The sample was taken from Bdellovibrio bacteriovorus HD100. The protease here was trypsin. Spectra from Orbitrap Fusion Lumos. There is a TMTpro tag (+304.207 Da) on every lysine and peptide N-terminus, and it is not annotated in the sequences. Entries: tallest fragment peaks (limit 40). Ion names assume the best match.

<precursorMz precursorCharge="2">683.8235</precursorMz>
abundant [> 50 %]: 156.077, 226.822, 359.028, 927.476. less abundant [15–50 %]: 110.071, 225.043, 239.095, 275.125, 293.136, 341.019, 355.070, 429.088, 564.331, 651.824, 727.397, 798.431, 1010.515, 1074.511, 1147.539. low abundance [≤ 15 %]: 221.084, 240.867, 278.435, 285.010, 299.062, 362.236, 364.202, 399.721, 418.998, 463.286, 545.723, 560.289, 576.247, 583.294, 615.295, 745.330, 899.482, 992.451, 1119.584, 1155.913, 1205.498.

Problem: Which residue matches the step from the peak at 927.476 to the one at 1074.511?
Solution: Subtraction gives 147.035, which matches the residue mass of methionine (M) with oxidation (147.035).

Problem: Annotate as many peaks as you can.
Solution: 156.077 y1 | 293.136 y2 | 362.236 b1 | 463.286 b2 | 564.331 b3 | 727.397 b4 | 798.431 b5 | 927.476 b6 | 1074.511 b7 | 275.125 y2-H2O | 1010.515 b7-CH4SO | 899.482 a6 | 651.824 p-CH4SO 2+ | 110.071 immonium H

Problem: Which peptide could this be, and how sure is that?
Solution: GTTYAEM[Oxidation]HH, 0.99

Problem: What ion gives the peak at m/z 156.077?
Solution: The ion at m/z 156.077 is y1, corresponding to the last residue (H), charge 1+.

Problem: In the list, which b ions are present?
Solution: b1, b2, b3, b4, b5, b6 and b7.

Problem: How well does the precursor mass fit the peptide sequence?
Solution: The deviation from the calculated m/z of 683.8227 is +1.2 ppm.

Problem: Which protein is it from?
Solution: NADH-quinone oxidoreductase subunit F (nuoF, Q6MIR7), residues 422 to 430.